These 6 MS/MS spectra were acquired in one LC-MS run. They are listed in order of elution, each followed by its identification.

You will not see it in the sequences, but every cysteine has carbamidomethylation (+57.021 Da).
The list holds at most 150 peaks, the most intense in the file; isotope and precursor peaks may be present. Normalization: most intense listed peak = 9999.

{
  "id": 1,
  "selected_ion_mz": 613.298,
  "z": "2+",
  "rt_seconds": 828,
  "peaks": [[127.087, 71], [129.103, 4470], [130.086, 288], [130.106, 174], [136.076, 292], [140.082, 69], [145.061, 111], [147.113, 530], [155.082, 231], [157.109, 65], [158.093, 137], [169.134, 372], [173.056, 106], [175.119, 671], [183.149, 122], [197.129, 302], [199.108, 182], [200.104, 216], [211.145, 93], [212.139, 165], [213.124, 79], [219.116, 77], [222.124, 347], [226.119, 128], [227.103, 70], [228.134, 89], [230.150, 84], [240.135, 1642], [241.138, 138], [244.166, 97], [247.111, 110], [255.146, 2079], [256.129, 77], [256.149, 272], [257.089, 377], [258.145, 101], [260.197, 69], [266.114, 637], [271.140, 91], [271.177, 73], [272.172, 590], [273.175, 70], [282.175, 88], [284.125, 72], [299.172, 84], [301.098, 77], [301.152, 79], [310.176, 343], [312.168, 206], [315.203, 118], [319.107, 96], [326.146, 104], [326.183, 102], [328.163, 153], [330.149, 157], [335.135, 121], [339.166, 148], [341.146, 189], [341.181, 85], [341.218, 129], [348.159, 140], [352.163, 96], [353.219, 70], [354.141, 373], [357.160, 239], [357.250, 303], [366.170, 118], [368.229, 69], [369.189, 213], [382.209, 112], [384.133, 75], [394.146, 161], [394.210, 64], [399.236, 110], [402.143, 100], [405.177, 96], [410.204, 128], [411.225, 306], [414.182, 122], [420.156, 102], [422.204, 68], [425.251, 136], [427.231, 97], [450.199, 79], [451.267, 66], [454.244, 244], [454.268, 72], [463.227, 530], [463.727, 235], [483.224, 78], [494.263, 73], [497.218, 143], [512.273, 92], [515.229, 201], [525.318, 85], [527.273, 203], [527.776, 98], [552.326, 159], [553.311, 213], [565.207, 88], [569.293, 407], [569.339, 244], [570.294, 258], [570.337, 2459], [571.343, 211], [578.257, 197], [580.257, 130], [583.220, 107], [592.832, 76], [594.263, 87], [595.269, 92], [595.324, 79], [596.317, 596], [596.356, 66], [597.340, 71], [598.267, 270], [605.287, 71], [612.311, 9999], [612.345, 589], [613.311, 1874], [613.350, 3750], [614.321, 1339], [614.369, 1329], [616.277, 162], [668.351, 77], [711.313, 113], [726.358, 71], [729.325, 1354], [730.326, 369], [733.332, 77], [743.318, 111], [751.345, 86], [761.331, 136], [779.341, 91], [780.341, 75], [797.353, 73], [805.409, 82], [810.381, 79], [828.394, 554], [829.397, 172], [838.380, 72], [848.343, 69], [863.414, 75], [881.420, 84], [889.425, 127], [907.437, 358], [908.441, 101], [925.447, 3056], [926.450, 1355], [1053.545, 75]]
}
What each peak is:
| m/z | ion |
|---|---|
| 147.113 | y1 +K |
| 310.176 | y2 +Y |
| 411.225 | y3 +T |
| 512.273 | y4 +T |
| 569.293 | y5 +G |
| 729.325 | y6 +C |
| 828.394 | y7 +V |
| 925.447 | y8 +P |
| 463.227 | y8^2 |
| 1053.545 | y9 +K |
| 527.273 | y9^2 |
| 173.056 | b1 +[Carbamyl]-E |
| 301.152 | b2 +K |
| 129.103 | y1-18 |
| 130.086 | y1-17 |
| 494.263 | y4-18 |
| 711.313 | y6-18 |
| 810.381 | y7-18 |
| 907.437 | y8-18 |
| 284.125 | b2-17 |
| 450.199 | b8-17^2 |
| 145.061 | a1 |
| 301.098 | internal CGT-18 |
| 319.107 | internal CGT |
| 348.159 | internal TTY-18 |
| 357.160 | internal PVC |
| 366.170 | internal TTY |
| 414.182 | internal PVCG |
| 420.156 | internal CGTT |
| 515.229 | internal PVCGT |
| 616.277 | internal PVCGTT |
| 136.076 | Imm-Y |
| 130.106 | y1-18 M+1 |
| 463.727 | y8^2 M+1 |
| 527.776 | y9^2 M+1 |
| 570.294 | y5 M+1 |
| 730.326 | y6 M+1 |
| 829.397 | y7 M+1 |
| 908.441 | y8-18 M+1 |
| 926.450 | y8 M+1 |
Candidates, best first: {"[Carbamyl]-EKPVCGTTYK": "near certain"}
Modifications: carbamylation on the N-terminus | Calculated monoisotopic mass: 1224.5809 Da

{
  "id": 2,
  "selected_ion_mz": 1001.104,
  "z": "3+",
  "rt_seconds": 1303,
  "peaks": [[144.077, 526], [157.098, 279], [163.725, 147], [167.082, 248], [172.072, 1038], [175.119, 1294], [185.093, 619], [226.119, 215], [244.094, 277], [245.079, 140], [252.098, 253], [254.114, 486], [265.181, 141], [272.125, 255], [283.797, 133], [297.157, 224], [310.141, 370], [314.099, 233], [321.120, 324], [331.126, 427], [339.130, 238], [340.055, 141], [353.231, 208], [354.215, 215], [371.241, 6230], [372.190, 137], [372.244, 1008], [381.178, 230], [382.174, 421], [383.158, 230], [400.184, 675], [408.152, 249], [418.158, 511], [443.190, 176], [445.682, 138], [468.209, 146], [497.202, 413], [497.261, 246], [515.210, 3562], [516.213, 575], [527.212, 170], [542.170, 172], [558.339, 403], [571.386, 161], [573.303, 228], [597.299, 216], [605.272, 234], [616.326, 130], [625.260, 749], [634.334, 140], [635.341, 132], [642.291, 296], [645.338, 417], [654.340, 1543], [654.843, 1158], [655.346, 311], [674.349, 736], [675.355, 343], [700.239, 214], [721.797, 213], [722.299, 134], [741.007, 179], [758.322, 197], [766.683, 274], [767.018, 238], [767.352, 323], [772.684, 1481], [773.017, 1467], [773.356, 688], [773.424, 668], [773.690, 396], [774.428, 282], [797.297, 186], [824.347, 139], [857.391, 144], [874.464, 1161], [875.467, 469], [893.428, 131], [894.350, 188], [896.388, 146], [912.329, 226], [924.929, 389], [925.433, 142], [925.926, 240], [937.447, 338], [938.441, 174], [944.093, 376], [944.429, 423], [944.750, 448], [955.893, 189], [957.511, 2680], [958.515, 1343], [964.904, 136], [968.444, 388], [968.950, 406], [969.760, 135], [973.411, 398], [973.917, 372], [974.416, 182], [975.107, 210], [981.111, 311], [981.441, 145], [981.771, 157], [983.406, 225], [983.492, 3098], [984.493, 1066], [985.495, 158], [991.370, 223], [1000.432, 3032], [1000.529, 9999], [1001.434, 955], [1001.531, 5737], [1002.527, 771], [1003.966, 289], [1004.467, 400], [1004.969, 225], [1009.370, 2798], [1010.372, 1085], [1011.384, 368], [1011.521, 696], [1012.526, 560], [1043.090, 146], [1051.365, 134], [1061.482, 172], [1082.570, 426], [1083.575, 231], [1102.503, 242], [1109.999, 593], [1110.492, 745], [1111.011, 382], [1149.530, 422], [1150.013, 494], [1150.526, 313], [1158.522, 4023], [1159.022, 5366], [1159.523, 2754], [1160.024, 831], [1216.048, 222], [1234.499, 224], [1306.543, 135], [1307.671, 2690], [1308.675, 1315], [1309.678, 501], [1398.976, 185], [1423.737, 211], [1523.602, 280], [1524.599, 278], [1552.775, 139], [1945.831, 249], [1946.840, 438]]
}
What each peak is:
| m/z | ion |
|---|---|
| 175.119 | y1 +R |
| 371.241 | y3 +PV |
| 573.303 | y5 +SD |
| 674.349 | y6 +T |
| 773.424 | y7 +V |
| 874.464 | y8 +T |
| 1011.521 | y9 +H |
| 1082.570 | y10 +A |
| 1307.671 | y12 +PQ |
| 654.340 | y12^2 |
| 924.929 | y16^2 |
| 968.444 | y17^2 +S |
| 1003.966 | y18^2 +A |
| 1061.482 | y19^2 +D |
| 1109.999 | y20^2 +P |
| 1158.522 | y21^2 +P |
| 1216.048 | y22^2 +D |
| 172.072 | b1 +[Carbamyl]-Q |
| 443.190 | b4 +PSS |
| 353.231 | y3-18 |
| 354.215 | y3-17 |
| 497.261 | y9-18^2 |
| 597.299 | y11-17^2 |
| 645.338 | y12-18^2 |
| 1149.530 | y21-18^2 |
| 1150.013 | y21-17^2 |
| 252.098 | b2-17 |
| 339.130 | b3-17 |
| 144.077 | a1 |
| 157.098 | internal PS-28 |
| 167.082 | internal PS-18 |
| 185.093 | internal PS |
| 226.119 | internal PQ |
| 244.094 | internal QD |
| 245.079 | internal ED |
| 254.114 | internal PSS-18 |
| 272.125 | internal PSS |
| 297.157 | internal PQA |
| 310.141 | internal DPP |
| 331.126 | internal SQD |
| 381.178 | internal PPDA |
| 400.184 | internal PSSQ |
| 418.158 | internal SSQD |
| 468.209 | internal PPDAS |
| 515.210 | internal PSSQD |
| 542.170 | internal HCED |
| 605.272 | internal PPDASH |
| 634.334 | internal PQAHTV |
| 372.244 | y3 M+1 |
| 516.213 | internal PSSQD M+1 |
| 654.843 | y12^2 M+1 |
| 655.346 | y12^2 M+2 |
| 675.355 | y6 M+1 |
| 774.428 | y7 M+1 |
| 875.467 | y8 M+1 |
| 925.433 | y16^2 M+1 |
| 968.950 | y17^2 M+1 |
| 1004.467 | y18^2 M+1 |
| 1004.969 | y18^2 M+2 |
| 1012.526 | y9 M+1 |
| 1083.575 | y10 M+1 |
| 1110.492 | y20^2 M+1 |
| 1159.022 | y21^2 M+1 |
| 1159.523 | y21^2 M+2 |
| 1160.024 | y21^2 M+3 |
| 1308.675 | y12 M+1 |
| 1309.678 | y12 M+2 |
Candidates, best first: {"[Carbamyl]-QPSSQDPPDASHCEDPQAHTVTSDPVR": "near certain"}
Modifications: carbamylation on the N-terminus | Calculated monoisotopic mass: 3000.2904 Da

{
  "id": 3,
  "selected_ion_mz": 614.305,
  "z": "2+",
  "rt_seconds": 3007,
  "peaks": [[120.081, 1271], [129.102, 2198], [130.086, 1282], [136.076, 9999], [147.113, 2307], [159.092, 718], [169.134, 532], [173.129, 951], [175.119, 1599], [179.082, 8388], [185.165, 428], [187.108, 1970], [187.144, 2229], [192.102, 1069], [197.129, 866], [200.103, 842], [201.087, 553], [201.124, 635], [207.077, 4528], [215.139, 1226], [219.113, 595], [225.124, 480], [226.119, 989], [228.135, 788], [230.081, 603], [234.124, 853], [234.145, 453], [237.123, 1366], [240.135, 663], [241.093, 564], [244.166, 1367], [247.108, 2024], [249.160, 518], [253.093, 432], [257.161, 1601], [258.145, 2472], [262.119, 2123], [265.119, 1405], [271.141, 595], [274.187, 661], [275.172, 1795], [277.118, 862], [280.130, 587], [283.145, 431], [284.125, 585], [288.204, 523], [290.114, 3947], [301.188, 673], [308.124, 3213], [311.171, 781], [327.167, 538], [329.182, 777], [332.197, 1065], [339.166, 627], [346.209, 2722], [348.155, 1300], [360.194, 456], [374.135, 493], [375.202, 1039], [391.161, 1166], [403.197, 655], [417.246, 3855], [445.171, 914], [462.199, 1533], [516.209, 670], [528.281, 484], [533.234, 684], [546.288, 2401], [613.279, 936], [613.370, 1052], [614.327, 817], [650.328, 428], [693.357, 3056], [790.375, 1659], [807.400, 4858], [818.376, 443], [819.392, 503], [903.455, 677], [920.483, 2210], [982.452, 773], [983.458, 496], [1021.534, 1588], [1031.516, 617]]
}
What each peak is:
| m/z | ion |
|---|---|
| 147.113 | y1 +K |
| 275.172 | y2 +Q |
| 346.209 | y3 +A |
| 417.246 | y4 +A |
| 546.288 | y5 +E |
| 693.357 | y6 +F |
| 807.400 | y7 +N |
| 920.483 | y8 +L |
| 1021.534 | y9 +T |
| 207.077 | b1 +[Carbamyl]-Y |
| 308.124 | b2 +T |
| 129.102 | y1-18 |
| 130.086 | y1-17 |
| 257.161 | y2-18 |
| 258.145 | y2-17 |
| 329.182 | y3-17 |
| 528.281 | y5-18 |
| 790.375 | y7-17 |
| 903.455 | y8-17 |
| 290.114 | b2-18 |
| 403.197 | b3-18 |
| 179.082 | a1 |
| 280.130 | a2 |
| 187.144 | internal TL-28 |
| 197.129 | internal TL-18 |
| 200.103 | internal AQ |
| 201.087 | internal EA |
| 215.139 | internal TL |
| 228.135 | internal LN |
| 234.124 | internal NF-28 |
| 262.119 | internal NF |
| 271.141 | internal AAQ |
| 277.118 | internal FE |
| 348.155 | internal FEA |
| 375.202 | internal LNF |
| 391.161 | internal NFE |
| 462.199 | internal NFEA |
| 120.081 | Imm-F |
| 136.076 | Imm-Y |
Candidates, best first: {"[Carbamyl]-YTLNFEAAQK": "near certain"}
Modifications: carbamylation on the N-terminus | Calculated monoisotopic mass: 1226.5932 Da

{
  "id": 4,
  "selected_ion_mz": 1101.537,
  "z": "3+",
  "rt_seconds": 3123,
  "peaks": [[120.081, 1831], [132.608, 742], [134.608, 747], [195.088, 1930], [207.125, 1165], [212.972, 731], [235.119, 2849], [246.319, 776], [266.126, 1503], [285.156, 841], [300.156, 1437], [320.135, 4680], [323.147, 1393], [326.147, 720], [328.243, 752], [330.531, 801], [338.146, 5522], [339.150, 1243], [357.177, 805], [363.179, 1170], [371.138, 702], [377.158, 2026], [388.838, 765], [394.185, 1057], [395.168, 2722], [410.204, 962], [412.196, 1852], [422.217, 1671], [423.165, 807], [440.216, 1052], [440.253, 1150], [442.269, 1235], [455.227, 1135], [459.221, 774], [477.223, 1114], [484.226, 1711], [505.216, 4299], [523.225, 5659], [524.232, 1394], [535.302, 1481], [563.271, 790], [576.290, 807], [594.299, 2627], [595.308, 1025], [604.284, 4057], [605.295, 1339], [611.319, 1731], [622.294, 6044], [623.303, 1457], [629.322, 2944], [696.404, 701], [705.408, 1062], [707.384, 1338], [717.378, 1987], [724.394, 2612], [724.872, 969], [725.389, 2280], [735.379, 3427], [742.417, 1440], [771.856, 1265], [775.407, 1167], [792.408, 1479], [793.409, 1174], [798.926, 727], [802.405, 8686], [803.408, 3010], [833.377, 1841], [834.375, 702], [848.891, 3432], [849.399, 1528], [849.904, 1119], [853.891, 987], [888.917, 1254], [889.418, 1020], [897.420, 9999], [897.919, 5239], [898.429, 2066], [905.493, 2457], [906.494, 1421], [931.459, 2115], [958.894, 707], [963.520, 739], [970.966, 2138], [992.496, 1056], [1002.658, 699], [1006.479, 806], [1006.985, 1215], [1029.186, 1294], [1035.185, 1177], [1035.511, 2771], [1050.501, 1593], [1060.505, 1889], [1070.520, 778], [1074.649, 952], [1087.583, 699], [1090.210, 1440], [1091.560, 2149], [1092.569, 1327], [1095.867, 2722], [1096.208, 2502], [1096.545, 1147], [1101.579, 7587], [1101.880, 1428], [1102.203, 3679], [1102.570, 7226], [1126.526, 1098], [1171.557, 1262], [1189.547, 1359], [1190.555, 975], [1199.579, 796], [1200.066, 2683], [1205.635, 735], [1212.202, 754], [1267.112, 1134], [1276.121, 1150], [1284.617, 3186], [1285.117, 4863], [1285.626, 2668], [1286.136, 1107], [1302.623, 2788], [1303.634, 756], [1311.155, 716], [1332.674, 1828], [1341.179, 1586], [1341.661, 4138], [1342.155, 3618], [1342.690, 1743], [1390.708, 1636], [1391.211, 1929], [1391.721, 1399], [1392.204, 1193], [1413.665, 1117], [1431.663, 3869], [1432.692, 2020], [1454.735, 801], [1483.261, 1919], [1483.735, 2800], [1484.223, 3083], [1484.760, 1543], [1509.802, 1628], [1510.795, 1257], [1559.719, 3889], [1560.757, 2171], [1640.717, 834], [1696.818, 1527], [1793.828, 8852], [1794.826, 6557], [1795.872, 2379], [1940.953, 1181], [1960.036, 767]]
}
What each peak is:
| m/z | ion |
|---|---|
| 802.405 | y7 |
| 931.459 | y8 +E |
| 1060.505 | y9 +E |
| 1189.547 | y10 +E |
| 1302.623 | y11 +L |
| 1431.663 | y12 +E |
| 1559.719 | y13 +Q |
| 1696.818 | y14 +H |
| 848.891 | y14^2 |
| 1793.828 | y15 +P |
| 897.420 | y15^2 |
| 970.966 | y16^2 +F |
| 1006.479 | y17^2 +A |
| 1199.579 | y21^2 |
| 1284.617 | y23^2 +GL |
| 1341.179 | y24^2 +L |
| 1390.708 | y25^2 +V |
| 1454.735 | y26^2 +Q |
| 1483.261 | y27^2 +G |
| 338.146 | b3 +EAH |
| 395.168 | b4 +G |
| 523.225 | b5 +Q |
| 622.294 | b6 +V |
| 735.379 | b7 +L |
| 792.408 | b8 +G |
| 905.493 | b9 +L |
| 1091.560 | b11 +GE |
| 1509.802 | b15 |
| 266.126 | y5-18^2 |
| 1413.665 | y12-18 |
| 771.856 | y13-17^2 |
| 888.917 | y15-17^2 |
| 1276.121 | y23-17^2 |
| 1332.674 | y24-17^2 |
| 320.135 | b3-18 |
| 377.158 | b4-18 |
| 505.216 | b5-18 |
| 604.284 | b6-18 |
| 717.378 | b7-18 |
| 594.299 | b12-17^2 |
| 992.496 | b19-17^2 |
| 707.384 | a7 |
| 1095.867 | precursor-17^3 |
| 195.088 | internal HG |
| 207.125 | internal PH-28 |
| 235.119 | internal PH |
| 285.156 | internal GQV |
| 300.156 | internal LGE |
| 323.147 | internal HGQ |
| 357.177 | internal GLGE |
| 363.179 | internal PHQ |
| 394.185 | internal AHGQ |
| 422.217 | internal HGQV |
| 120.081 | Imm-F |
| 339.150 | b3 M+1 |
| 524.232 | b5 M+1 |
| 623.303 | b6 M+1 |
| 793.409 | b8 M+1 |
| 803.408 | y7 M+1 |
| 849.399 | y14^2 M+1 |
| 849.904 | y14^2 M+2 |
| 889.418 | y15-17^2 M+1 |
| 897.919 | y15^2 M+1 |
| 906.494 | b9 M+1 |
| 1006.985 | y17^2 M+1 |
| 1092.569 | b11 M+1 |
| 1096.208 | precursor-17^3 M+1 |
| 1096.545 | precursor-17^3 M+2 |
| 1190.555 | y10 M+1 |
| 1285.117 | y23^2 M+1 |
| 1285.626 | y23^2 M+2 |
| 1286.136 | y23^2 M+3 |
| 1303.634 | y11 M+1 |
| 1391.211 | y25^2 M+1 |
| 1391.721 | y25^2 M+2 |
| 1510.795 | b15 M+1 |
| 1794.826 | y15 M+1 |
Candidates, best first: {"EAHGQVLGLGELSAFPHQELEEEPRSEEGK": "near certain"}
Modifications: none | Calculated monoisotopic mass: 3301.5851 Da

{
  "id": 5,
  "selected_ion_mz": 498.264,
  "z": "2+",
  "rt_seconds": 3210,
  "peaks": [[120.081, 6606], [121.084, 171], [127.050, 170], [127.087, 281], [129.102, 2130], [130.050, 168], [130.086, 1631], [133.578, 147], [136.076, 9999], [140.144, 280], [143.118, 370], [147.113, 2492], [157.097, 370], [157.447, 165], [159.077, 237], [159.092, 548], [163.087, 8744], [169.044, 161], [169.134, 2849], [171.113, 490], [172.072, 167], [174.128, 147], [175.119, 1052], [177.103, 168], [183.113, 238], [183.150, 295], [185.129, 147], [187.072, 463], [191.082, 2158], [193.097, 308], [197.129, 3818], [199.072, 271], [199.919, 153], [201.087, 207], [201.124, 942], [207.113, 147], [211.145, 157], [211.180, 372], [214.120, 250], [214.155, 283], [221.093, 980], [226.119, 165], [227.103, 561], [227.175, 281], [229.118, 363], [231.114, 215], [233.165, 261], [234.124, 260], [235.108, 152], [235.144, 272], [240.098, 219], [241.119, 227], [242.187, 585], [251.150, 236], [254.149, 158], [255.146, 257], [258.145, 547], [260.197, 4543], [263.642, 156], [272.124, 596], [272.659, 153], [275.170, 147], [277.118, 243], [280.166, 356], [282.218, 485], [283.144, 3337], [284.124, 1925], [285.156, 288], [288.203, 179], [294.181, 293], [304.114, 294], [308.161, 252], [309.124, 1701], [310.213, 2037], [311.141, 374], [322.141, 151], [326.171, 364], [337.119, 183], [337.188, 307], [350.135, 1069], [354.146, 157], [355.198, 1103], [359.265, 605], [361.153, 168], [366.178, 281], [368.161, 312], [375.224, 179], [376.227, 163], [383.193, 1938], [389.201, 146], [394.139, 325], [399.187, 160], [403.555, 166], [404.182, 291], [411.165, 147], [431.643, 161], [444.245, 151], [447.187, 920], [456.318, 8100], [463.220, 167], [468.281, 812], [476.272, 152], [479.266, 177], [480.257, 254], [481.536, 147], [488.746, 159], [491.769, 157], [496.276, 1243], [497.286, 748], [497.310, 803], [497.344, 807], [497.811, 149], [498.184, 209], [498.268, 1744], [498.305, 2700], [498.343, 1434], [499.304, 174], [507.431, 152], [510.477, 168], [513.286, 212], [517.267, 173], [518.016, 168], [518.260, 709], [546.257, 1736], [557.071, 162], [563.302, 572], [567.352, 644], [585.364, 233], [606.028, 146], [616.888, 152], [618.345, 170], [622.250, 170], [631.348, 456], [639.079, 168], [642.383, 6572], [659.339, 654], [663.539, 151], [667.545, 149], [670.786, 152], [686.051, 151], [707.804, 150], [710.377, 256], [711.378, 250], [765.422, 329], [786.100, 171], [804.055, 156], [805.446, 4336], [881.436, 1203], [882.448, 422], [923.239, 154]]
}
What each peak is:
| m/z | ion |
|---|---|
| 147.113 | y1 +K |
| 260.197 | y2 +I |
| 359.265 | y3 +V |
| 456.318 | y4 +P |
| 585.364 | y5 +E |
| 642.383 | y6 +G |
| 805.446 | y7 +Y |
| 191.082 | b1 +[Carbamyl]-F |
| 354.146 | b2 +Y |
| 411.165 | b3 +G |
| 129.102 | y1-18 |
| 130.086 | y1-17 |
| 242.187 | y2-18 |
| 567.352 | y5-18 |
| 163.087 | a1 |
| 159.077 | internal GE-28 |
| 169.134 | internal PV-28 |
| 187.072 | internal GE |
| 193.097 | internal YG-28 |
| 197.129 | internal PV |
| 221.093 | internal YG |
| 227.103 | internal EP |
| 284.124 | internal GEP |
| 308.161 | internal EPV-18 |
| 310.213 | internal PVI |
| 326.171 | internal EPV |
| 350.135 | internal YGE |
| 383.193 | internal GEPV |
| 447.187 | internal YGEP |
| 120.081 | Imm-F |
| 136.076 | Imm-Y |
| 121.084 | Imm-F M+1 |
Candidates, best first: {"[Carbamyl]-FYGEPVIK": "near certain"}
Modifications: carbamylation on the N-terminus | Calculated monoisotopic mass: 994.5124 Da

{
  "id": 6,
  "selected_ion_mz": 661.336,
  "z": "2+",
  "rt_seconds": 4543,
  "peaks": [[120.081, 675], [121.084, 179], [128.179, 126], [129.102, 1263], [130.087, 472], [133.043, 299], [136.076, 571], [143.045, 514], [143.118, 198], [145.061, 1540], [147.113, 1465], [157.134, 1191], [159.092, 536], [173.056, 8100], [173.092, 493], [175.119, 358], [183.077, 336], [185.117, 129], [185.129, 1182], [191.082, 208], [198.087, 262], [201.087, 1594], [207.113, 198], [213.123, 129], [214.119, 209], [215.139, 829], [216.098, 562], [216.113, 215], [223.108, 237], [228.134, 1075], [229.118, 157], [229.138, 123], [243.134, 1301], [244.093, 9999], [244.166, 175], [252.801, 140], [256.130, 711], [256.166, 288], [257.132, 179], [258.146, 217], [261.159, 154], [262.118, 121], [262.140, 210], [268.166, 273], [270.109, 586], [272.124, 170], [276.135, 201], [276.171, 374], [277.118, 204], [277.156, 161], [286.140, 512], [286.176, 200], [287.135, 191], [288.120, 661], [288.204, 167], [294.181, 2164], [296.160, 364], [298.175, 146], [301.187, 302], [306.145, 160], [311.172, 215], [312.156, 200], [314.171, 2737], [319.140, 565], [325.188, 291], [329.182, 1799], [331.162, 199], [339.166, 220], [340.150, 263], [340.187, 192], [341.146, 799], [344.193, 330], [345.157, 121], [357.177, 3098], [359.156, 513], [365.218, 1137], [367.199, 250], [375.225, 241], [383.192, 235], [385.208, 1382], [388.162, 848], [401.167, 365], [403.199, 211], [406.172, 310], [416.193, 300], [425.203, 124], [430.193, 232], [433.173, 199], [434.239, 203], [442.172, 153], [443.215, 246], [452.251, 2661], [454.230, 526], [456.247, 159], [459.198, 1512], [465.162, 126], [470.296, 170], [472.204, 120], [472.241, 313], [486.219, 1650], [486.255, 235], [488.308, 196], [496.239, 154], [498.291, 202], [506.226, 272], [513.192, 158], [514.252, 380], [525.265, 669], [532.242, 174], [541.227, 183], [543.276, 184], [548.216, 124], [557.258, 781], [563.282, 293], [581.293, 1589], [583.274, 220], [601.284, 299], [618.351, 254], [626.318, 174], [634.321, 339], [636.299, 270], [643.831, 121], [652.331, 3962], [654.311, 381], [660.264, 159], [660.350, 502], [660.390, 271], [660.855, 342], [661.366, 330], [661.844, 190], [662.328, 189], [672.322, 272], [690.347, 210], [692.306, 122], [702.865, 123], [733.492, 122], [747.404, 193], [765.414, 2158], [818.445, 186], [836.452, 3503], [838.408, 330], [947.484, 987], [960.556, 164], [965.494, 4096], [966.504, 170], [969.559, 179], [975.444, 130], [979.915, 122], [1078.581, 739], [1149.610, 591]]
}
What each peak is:
| m/z | ion |
|---|---|
| 147.113 | y1 +K |
| 294.181 | y2 +F |
| 365.218 | y3 +A |
| 452.251 | y4 +S |
| 581.293 | y5 +E |
| 652.331 | y6 +A |
| 765.414 | y7 +I |
| 836.452 | y8 +A |
| 965.494 | y9 +E |
| 1078.581 | y10 +I |
| 1149.610 | y11 +A |
| 173.056 | b1 +[Carbamyl]-E |
| 244.093 | b2 +A |
| 357.177 | b3 +I |
| 486.219 | b4 +E |
| 557.258 | b5 +A |
| 129.102 | y1-18 |
| 130.087 | y1-17 |
| 276.171 | y2-18 |
| 277.156 | y2-17 |
| 434.239 | y4-18 |
| 563.282 | y5-18 |
| 634.321 | y6-18 |
| 747.404 | y7-18 |
| 818.445 | y8-18 |
| 947.484 | y9-18 |
| 339.166 | b3-18 |
| 145.061 | a1 |
| 216.098 | a2 |
| 329.182 | a3 |
| 157.134 | internal AI-28 |
| 173.092 | internal EA-28 |
| 183.077 | internal EA-18 |
| 185.129 | internal AI |
| 201.087 | internal EA |
| 215.139 | internal IE-28 |
| 243.134 | internal IE |
| 256.166 | internal AIA |
| 270.109 | internal AES-18 |
| 288.120 | internal AES |
| 296.160 | internal AIE-18 |
| 306.145 | internal SAF |
| 314.171 | internal AIE |
| 359.156 | internal AESA |
| 385.208 | internal AIEA |
| 120.081 | Imm-F |
| 121.084 | Imm-F M+1 |
| 966.504 | y9 M+1 |
Candidates, best first: {"[Carbamyl]-EAIEAIAESAFK": "near certain"}
Modifications: carbamylation on the N-terminus | Calculated monoisotopic mass: 1320.6561 Da

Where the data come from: Sample organism: Homo sapiens. Experimental condition: clinical group: histologically normal; time: adult; material: monocytes; extract: basic reversed-phase peptide fractionation; method: basic reversed-phase fractionation, LTQ Orbitrap Elite; fraction: 08. enzyme=trypsin. Ion dissociation was performed by HCD.